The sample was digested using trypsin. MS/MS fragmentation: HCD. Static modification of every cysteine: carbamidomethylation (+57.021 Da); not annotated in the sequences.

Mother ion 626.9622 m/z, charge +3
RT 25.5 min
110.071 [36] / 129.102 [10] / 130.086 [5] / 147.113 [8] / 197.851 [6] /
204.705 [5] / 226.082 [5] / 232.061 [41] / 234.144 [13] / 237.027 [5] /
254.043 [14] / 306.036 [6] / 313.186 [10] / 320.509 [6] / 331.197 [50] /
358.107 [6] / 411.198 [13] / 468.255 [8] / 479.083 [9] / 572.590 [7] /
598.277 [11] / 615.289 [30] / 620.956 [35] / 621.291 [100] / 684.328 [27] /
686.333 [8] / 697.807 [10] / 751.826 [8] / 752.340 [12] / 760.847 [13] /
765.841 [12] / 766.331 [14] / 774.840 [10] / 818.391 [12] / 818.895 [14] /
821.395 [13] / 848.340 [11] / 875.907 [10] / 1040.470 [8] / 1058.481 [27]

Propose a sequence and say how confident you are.
ENGFDREPLHSEHPSK (confident, 99%)

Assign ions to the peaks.
y1 at 147.113, y2 at 234.144, y3 at 331.197, y4 at 468.255, y6 at 684.328, y7 at 821.395, y7++ at 411.198, y14++ at 818.391, b7 at 848.340, b9 at 1058.481, b10++ at 598.277, b13++ at 774.840, y1-H2O at 129.102, y1-NH3 at 130.086, y3-H2O at 313.186, b2-H2O at 226.082, b9-H2O at 1040.470, b12-NH3++ at 697.807, b13-H2O++ at 765.841, b13-NH3++ at 766.331, p-H2O+++ at 620.956, p-NH3+++ at 621.291, Imm-H at 110.071, y14++ isotope at 818.895

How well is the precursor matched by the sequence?
The computed m/z is 626.9625; the error is therefore -0.5 ppm.

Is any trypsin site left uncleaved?
1; cleavage was missed after R6.

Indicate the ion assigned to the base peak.
The peak at m/z 621.291 is p-NH3+++: the whole peptide after loss of ammonia.